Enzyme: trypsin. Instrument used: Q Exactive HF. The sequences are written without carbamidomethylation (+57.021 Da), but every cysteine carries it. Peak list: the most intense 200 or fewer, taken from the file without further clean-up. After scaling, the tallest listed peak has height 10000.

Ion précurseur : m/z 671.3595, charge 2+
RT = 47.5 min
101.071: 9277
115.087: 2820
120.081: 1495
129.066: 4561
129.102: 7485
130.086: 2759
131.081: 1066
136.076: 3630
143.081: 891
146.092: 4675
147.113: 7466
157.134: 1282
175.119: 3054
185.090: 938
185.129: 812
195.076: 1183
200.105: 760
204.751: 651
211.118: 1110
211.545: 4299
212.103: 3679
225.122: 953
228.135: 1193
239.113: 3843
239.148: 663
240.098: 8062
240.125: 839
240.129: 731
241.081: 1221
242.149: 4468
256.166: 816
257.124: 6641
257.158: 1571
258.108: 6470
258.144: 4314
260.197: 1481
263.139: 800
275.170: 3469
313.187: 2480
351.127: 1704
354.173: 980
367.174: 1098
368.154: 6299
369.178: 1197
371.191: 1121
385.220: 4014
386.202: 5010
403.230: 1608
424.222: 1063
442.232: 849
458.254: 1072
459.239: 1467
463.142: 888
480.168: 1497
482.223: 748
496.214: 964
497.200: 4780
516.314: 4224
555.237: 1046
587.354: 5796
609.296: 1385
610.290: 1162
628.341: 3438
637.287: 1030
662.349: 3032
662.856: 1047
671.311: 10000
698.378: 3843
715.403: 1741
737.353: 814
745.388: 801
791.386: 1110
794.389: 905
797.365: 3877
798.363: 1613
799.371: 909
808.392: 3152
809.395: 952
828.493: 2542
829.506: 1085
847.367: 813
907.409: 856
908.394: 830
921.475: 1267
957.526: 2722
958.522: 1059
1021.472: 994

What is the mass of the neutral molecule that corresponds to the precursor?
1340.704 Da. Working: subtract the proton mass 1.00728 from the m/z, then multiply by 2.

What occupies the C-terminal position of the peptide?
Residue: lysine (K).

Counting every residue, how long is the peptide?
The peptide is 11 residues long.

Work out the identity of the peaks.
147.113: y1; 275.170: y2; 403.230: y3; 516.314: y4; 587.354: y5; 715.403: y6; 828.493: y7; 957.526: y8; 257.124: b2; 129.102: y1-H2O; 130.086: y1-NH3; 258.144: y2-NH3; 385.220: y3-H2O; 386.202: y3-NH3; 698.378: y6-NH3; 239.113: b2-H2O; 240.098: b2-NH3; 367.174: b3-H2O; 368.154: b3-NH3; 496.214: b4-H2O; 497.200: b4-NH3; 609.296: b5-H2O; 610.290: b5-NH3; 737.353: b6-H2O; 808.392: b7-H2O; 921.475: b8-H2O; 101.071: a1; 662.349: p-H2O²⁺; 157.134: internal AL-CO; 185.129: internal AL; 200.105: internal QA; 242.149: internal LQ; 258.108: internal QE; 313.187: internal LQA; 371.191: internal QEL; 442.232: internal ELQA; 662.856: p-H2O²⁺ iso1; 809.395: b7-H2O iso1; 958.522: y8 iso1

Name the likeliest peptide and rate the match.
1. QQQELQALQQK, 99%

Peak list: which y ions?
y1, y2, y3, y4, y5, y6, y7 and y8.

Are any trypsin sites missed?
Zero missed sites.

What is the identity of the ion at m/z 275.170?
The peak at m/z 275.170 is the ion y2, which here means the last 2 residues (QK), charge 1+.